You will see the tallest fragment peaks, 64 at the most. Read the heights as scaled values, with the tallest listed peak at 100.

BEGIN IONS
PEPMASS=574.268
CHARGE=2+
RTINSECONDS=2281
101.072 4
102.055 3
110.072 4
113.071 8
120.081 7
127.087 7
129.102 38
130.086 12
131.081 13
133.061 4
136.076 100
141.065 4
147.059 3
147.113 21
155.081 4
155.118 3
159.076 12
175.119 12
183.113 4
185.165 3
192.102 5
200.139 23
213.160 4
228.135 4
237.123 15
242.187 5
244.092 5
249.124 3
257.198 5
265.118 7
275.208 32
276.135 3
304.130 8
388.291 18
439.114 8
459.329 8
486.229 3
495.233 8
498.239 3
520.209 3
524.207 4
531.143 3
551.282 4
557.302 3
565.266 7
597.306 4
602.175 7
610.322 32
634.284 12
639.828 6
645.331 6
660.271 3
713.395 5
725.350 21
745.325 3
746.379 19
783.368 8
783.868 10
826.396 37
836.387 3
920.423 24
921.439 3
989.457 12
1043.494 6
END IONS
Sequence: GTYTDC(triox)AIKK (confidence 0.90)
Monoisotopic mass: 1146.5227 Da | Taxon: Mus musculus | Stretches of unproven order: G1-T2
Fragment assignments: y1-H2O (129.102) | y1-NH3 (130.086) | a2 (131.081) | immonium Y (136.076) | b2-H2O (141.065) | y1 (147.113) | b2 (159.076) | internal TY-CO (237.123) | internal IK (242.187) | y2-H2O (257.198) | internal TY (265.118) | y2 (275.208) | b3-H2O (304.130) | y3 (388.291) | internal TDC(triox)A (439.114) | y4 (459.329) | y8-H2O++ (486.229) | y8++ (495.233) | b5-H2O (520.209) | precursor-H2O++ (565.266) | y5 (610.322) | y6 (725.350) | y7 (826.396) | y8 (989.457)

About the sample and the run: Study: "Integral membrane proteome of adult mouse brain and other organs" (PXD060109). The sample derives from Mus musculus. Sample conditions: genotype: wild type; material: bladder; extract: integral membrane fraction (carbonate-extracted); time: adult. Proteolysis: trypsin.